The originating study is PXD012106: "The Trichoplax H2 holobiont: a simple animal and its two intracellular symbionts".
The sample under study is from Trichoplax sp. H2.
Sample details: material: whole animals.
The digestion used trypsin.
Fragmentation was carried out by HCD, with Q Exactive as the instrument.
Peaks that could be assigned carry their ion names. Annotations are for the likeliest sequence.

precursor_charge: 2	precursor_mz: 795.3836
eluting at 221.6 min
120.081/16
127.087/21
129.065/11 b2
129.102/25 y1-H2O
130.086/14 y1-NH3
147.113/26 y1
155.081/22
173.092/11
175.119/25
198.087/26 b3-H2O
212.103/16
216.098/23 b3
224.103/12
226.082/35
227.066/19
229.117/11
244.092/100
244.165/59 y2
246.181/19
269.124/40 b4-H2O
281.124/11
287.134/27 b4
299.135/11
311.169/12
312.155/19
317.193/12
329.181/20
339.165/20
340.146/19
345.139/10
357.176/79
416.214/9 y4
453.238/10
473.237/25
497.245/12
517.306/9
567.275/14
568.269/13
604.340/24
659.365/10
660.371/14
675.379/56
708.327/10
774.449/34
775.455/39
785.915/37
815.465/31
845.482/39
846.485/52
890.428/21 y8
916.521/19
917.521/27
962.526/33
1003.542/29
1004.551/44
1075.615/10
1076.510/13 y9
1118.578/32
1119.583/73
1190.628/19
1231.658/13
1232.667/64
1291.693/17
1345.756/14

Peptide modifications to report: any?
No modifications to list.

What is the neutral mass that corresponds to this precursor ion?
In daltons, 1588.753, from (m/z − 1.00728) × 2.

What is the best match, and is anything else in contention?
GASAINWTIMEGDPK, probability 99%
Looks chimeric with: QDILDSAAVASTVAAR, 2+, precursor 794.42. Ions: 175.119 -> y1; 244.092 -> b2; 317.193 -> y3; 357.176 -> b3; 517.306 -> y5; 604.340 -> y6; 675.379 -> y7; 774.449 -> y8; 845.482 -> y9; 916.521 -> y10; 1118.578 -> y12; 1231.658 -> y13